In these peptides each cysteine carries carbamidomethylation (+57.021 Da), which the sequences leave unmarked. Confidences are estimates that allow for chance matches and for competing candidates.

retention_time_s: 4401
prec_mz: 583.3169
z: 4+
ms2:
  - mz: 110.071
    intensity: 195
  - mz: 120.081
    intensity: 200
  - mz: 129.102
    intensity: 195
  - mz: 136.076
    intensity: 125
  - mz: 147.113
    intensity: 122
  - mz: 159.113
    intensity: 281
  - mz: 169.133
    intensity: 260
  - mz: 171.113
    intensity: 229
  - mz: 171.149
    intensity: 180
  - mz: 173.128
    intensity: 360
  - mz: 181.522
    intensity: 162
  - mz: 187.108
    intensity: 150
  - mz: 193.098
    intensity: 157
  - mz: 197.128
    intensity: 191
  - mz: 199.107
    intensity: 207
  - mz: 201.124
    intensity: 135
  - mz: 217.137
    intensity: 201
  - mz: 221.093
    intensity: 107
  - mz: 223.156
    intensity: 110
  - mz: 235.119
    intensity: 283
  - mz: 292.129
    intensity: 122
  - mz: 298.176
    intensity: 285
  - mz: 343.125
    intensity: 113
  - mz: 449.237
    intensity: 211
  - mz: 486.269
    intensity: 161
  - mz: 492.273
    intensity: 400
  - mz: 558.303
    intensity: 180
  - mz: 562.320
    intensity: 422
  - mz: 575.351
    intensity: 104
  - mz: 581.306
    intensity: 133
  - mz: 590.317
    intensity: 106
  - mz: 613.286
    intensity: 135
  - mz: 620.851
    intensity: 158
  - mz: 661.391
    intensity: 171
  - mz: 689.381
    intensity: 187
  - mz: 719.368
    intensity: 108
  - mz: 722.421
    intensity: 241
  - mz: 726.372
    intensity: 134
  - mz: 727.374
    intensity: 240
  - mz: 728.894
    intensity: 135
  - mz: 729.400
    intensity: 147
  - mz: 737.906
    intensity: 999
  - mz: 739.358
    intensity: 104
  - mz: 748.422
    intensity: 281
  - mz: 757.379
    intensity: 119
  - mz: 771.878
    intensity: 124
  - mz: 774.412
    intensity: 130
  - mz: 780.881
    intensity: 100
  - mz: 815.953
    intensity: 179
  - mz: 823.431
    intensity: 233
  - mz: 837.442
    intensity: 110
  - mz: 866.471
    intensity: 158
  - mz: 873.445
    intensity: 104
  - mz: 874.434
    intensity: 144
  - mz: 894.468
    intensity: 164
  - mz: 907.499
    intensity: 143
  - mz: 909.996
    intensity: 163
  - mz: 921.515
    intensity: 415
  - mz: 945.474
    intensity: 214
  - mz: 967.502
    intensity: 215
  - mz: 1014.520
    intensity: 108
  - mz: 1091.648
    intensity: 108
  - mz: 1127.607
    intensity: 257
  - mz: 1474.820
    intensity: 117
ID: TPVVDSTGVPHILEHSVLSGSAK - 0.99
Modified residues: none
Calculated mass: 2329.2278 Da
Precursor error: +4.6 ppm
Intensity explained: 58%
Bonds covered: 17 of 22
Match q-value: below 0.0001
Protein's organism: Toxoplasma gondii
Annotation:
m/z 147.113: y1
m/z 449.237: y5
m/z 562.320: y6
m/z 661.391: y7
m/z 748.422: y8
m/z 1014.520: y10
m/z 1127.607: y11
m/z 620.851: y12^2
m/z 689.381: y13^2
m/z 1474.820: y14
m/z 737.906: y14^2
m/z 492.273: y14^3
m/z 815.953: y16^2
m/z 866.471: y17^2
m/z 909.996: y18^2
m/z 967.502: y19^2
m/z 199.107: b2
m/z 298.176: b3
m/z 757.379: b8
m/z 590.317: b17^3
m/z 129.102: y1-18
m/z 201.124: y2-17
m/z 728.894: y14-18^2
m/z 729.400: y14-17^2
m/z 739.358: b8-18
m/z 171.113: a2
m/z 159.113: internal SV-28
m/z 169.133: internal PV-28
m/z 187.108: internal SV
m/z 197.128: internal PV
m/z 235.119: internal PH
m/z 110.071: H immonium

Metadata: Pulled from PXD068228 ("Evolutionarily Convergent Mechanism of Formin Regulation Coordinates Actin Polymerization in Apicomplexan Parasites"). Species sampled: Toxoplasma gondii ME49. The study asks how formin 1 (FRM1) in Toxoplasma gondii is positioned at the parasite apex and regulated during the switch from intracellular replication to motility. Proteins bound to beads, likely co-purifying with FRM1, were identified by mass spectrometry; this revealed a complex with a protein methyltransferase. Sample details: strain: ME49; extract: in-gel tryptic digest. Proteolysis: trypsin. MS used: Orbitrap Eclipse.